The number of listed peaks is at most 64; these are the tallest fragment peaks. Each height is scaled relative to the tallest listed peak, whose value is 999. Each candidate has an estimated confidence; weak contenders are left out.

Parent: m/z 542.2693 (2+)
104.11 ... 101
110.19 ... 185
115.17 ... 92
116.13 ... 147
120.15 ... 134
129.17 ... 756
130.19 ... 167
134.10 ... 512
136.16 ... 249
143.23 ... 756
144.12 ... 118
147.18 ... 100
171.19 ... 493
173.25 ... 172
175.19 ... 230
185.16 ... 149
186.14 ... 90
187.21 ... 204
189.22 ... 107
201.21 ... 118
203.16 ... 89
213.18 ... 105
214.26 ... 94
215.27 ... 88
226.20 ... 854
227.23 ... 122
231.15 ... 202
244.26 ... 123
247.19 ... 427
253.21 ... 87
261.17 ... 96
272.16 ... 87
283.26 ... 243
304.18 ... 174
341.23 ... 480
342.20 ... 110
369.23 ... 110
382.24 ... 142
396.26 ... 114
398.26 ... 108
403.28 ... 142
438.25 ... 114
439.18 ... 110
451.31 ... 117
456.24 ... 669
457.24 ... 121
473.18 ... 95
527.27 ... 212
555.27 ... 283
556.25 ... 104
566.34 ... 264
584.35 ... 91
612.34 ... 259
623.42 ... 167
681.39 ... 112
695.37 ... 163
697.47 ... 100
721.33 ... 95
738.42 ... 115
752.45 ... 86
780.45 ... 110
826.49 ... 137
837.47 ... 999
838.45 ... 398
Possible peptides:
- PKPQDDVGLD	confident, 99%
Theoretical neutral mass: 1082.5244 Da
Precursor mass error: -0.3 ppm
Cleavages seen: 7 of 9
Protein match: STI1 domain-containing protein (LOC411171, A0A7M7IFD9)
Location: 369-378
Taxon: Apis mellifera
Neutral mass: 1082.524 Da
Annotation:
134.10: y1
226.20: b2
247.19: y2
304.18: y3
341.23: b6^2
403.28: y4
451.31: b4
566.34: b5
681.39: b6
780.45: b7
837.47: b8
838.45: b8 iso1

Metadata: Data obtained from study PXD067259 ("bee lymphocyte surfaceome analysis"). Taxon: Apis mellifera. Sample details: material: hemocytes; extract: cell-surface tryptic shaving peptides. Protease: trypsin. How were the spectra acquired? On Orbitrap Exploris 240, using HCD. Fragment m/z values are accurate only to about 0.5.